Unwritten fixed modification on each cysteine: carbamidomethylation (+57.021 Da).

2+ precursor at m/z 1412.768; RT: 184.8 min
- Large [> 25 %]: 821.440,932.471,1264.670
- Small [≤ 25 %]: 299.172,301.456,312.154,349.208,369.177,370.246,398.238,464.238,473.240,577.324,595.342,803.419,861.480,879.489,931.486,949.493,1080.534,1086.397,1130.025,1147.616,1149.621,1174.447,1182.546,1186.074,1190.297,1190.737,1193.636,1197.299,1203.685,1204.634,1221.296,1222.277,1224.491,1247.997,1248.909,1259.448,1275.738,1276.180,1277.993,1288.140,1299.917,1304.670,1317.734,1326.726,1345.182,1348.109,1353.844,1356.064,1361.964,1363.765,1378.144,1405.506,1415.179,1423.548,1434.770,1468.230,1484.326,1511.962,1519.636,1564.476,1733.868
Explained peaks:
y3+	349.208
y4+	464.238
y5+	577.324
y7+	821.440
y8+	949.493
y9+	1080.534
y10+	1193.636
y11+	1264.670
y13+	1434.770
y16+	1733.868
b4+	299.172
b5+	398.238
b10+	879.489
y7-H2O+	803.419
y8-H2O+	931.486
y8-NH3+	932.471
b10-H2O+	861.480
a5+	370.246
int(PVD)	312.154
int(GPVD)	369.177
int(PFLD)	473.240
Proposed peptides:
1. ALGGVGPVDLLVNNAAVALMQPFLDTTK: 0.90
Modified residues: none; Elemental formula: C127H210N32O38S; Cleavages seen: 13 of 27

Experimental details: Taxon: Sus scrofa domesticus. enzyme=trypsin. MS/MS on Q Exactive HF, fragmentation by HCD.